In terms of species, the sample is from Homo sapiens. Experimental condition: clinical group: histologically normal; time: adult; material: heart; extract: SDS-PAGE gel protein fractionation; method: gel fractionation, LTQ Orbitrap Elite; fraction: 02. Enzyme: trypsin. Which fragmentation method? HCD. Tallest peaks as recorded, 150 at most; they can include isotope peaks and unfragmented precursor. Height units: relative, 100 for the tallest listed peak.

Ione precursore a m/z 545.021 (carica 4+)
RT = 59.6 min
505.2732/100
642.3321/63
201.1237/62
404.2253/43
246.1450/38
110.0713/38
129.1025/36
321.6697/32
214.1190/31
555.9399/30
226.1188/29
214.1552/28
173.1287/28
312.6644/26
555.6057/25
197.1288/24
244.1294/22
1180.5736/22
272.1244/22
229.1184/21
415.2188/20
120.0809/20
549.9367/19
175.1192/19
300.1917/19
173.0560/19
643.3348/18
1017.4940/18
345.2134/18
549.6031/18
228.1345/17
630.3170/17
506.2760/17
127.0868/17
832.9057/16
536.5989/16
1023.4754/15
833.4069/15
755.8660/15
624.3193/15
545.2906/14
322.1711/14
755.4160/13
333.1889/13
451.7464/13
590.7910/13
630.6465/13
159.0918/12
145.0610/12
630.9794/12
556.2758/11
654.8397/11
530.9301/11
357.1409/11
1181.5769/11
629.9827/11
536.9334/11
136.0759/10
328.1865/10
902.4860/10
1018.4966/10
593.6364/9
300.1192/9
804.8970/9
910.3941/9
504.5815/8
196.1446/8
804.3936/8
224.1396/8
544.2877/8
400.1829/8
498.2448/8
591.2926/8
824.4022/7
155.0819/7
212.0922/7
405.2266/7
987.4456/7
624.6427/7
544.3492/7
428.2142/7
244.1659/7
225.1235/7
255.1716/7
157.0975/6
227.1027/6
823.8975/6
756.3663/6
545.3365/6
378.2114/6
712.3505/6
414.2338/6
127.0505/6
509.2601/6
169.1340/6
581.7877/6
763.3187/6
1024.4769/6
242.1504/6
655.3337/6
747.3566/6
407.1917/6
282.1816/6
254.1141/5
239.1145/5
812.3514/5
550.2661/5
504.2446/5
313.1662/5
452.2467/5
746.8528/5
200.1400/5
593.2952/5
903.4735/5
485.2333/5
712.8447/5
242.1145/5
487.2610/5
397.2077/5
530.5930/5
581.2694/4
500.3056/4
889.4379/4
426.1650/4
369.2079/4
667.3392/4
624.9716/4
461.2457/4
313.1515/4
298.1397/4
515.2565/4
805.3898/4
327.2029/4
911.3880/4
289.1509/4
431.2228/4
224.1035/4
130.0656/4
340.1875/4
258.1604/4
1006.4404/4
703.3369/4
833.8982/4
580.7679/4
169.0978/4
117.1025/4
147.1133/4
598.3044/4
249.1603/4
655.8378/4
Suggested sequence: DGVQLGPSDKYDFLHTAGTR
Certainty: very high, 99%
PTMs: none | Formula: C95H145N27O32 | Calculated monoisotopic mass: 2176.0549 Da | Source protein: Obscurin (OBSCN, Q5VST9) | Taxon: Homo sapiens | Neutral mass: 2176.055 Da | Residues the ladder does not order: D1-G2, G18-T19
Ions assigned:
- 505.2732: y5
- 642.3321: y6
- 404.2253: y4
- 110.0713: imm. H
- 129.1025: internal GV-CO
- 321.6697: y6(2+)
- 555.9399: y15(3+) M+1
- 214.1552: internal QL-CO
- 312.6644: y6-H2O(2+)
- 555.6057: y15(3+)
- 244.1294: a3
- 1180.5736: y10
- 272.1244: b3
- 120.0809: imm. F
- 175.1192: y1
- 173.0560: b2
- 643.3348: y6 M+1
- 228.1345: internal VQ
- 506.2760: y5 M+1
- 127.0868: internal GP-CO
- 832.9057: y15(2+)
- 536.5989: y14(3+)
- 833.4069: y15(2+) M+1
- 755.8660: y13(2+)
- 624.3193: y6-H2O
- 322.1711: y6(2+) M+1
- 755.4160: y7
- 333.1889: y3
- 451.7464: y8(2+)
- 590.7910: y10(2+)
- 145.0610: a2
- 556.2758: y15(3+) M+2
- 654.8397: y11(2+)
- 357.1409: internal GPSD
- 1181.5769: y10 M+1
- 536.9334: y14(3+) M+1
- 136.0759: imm. Y
- 902.4860: y8
- 300.1192: internal PSD
- 804.8970: y14(2+) M+1
- 504.5815: y13(3+) M+1
- 804.3936: y14(2+)
- 400.1829: b4
- 591.2926: y10(2+) M+1
- 824.4022: y15-H2O(2+) M+1
- 155.0819: internal GP
- 405.2266: y4 M+1
- 428.2142: internal PSDK
- 157.0975: internal GV
- 823.8975: y15-H2O(2+)
- 756.3663: y13(2+) M+1
- 378.2114: y7(2+)
- 712.3505: y12(2+)
- 509.2601: y9(2+)
- 581.7877: y10-H2O(2+)
- 242.1504: internal QL
- 747.3566: y13-NH3(2+)
- 407.1917: internal DKY
- 254.1141: b3-H2O
- 239.1145: internal HT
- 504.2446: y13(3+)
- 313.1662: y6-H2O(2+) M+1
- 452.2467: y8(2+) M+1
- 200.1400: internal VQ-CO
- 593.2952: y16(3+)
- 242.1145: internal GPS
- 487.2610: y5-H2O
- 426.1650: internal YDF
- 369.2079: y7-H2O(2+)
- 667.3392: b7
- 224.1035: internal GPS-H2O